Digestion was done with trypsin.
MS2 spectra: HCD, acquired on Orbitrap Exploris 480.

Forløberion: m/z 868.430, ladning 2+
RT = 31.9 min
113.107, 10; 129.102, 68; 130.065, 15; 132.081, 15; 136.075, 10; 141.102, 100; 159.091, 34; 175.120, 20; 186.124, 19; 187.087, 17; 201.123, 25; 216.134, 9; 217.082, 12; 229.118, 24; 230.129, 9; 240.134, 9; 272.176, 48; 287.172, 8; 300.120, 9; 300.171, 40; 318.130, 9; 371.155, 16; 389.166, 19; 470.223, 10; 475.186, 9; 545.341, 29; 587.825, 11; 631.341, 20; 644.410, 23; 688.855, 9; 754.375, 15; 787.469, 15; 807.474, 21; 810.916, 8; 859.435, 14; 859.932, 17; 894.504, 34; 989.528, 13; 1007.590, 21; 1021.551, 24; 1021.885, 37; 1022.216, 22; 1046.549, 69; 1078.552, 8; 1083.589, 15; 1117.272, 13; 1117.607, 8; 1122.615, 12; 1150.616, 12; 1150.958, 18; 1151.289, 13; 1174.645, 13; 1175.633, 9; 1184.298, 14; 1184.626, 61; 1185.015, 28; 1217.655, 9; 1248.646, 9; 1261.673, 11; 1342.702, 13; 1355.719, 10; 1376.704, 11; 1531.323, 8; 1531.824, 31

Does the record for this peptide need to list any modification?
The answer is no.

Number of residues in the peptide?
16 residues in total.

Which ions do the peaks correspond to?
y10: 1046.549
a2: 201.123
b2: 229.118
y12++: 631.341
y1: 175.120
y14++: 754.375
y7: 787.469
y9: 989.528
y11: 1174.645
y12: 1261.673
y11++: 587.825
y13: 1376.704
y13++: 688.855
b4: 475.186
y15++: 810.916

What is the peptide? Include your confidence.
DLMDSKGSDSLVEALR
Confidence: very high, 99%
Another precursor seems to contribute: IWATDTVTTTGKPAALTLKPDRNEIKGDGYDLSYVTVAVR [z=5] - b2 300.171, y5 545.341, y6 644.410, y7 807.474, y8 894.504, y9 1007.590, y10 1122.615, y12 1342.702